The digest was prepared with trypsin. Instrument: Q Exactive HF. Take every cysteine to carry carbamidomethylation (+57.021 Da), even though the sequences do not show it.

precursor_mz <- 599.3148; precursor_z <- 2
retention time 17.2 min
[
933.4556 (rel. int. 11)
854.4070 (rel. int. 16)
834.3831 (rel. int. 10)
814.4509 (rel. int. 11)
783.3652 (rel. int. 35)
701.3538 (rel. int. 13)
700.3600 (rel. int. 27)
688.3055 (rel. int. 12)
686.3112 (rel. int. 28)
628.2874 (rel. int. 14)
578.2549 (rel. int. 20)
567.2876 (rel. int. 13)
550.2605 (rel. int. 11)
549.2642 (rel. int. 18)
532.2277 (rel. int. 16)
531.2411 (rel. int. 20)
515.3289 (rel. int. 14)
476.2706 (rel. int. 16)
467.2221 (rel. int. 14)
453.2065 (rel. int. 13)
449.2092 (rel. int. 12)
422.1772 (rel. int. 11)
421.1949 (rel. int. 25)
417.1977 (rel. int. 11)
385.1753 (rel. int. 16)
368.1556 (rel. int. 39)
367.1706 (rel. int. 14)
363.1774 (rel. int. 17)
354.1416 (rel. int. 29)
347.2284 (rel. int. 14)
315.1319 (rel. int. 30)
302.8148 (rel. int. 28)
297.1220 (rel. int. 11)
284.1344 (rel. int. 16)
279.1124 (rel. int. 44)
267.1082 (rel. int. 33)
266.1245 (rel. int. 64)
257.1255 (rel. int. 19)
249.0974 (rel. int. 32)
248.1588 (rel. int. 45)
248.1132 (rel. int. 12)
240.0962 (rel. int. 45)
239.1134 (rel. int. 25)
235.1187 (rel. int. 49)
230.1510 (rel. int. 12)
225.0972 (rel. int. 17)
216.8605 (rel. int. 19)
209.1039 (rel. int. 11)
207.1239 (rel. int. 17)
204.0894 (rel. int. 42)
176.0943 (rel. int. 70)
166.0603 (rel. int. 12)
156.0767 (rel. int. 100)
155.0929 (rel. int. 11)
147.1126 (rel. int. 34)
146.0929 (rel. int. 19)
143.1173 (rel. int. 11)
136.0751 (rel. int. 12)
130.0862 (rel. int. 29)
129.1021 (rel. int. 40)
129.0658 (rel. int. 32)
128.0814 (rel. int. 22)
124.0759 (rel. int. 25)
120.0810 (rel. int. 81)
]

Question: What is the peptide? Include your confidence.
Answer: QQQLSHEVTK, probability 99%

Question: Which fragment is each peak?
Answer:
* 147.1126 = y1
* 248.1588 = y2
* 347.2284 = y3
* 476.2706 = y4
* 700.3600 = y6
* 257.1255 = b2
* 129.1021 = y1-H2O
* 130.0862 = y1-NH3
* 230.1510 = y2-H2O
* 239.1134 = b2-H2O
* 240.0962 = b2-NH3
* 367.1706 = b3-H2O
* 368.1556 = b3-NH3
* 567.2876 = b5-H2O
* 417.1977 = b7-H2O++
* 467.2221 = b8-NH3++
* 354.1416 = int SHE
* 453.2065 = int SHEV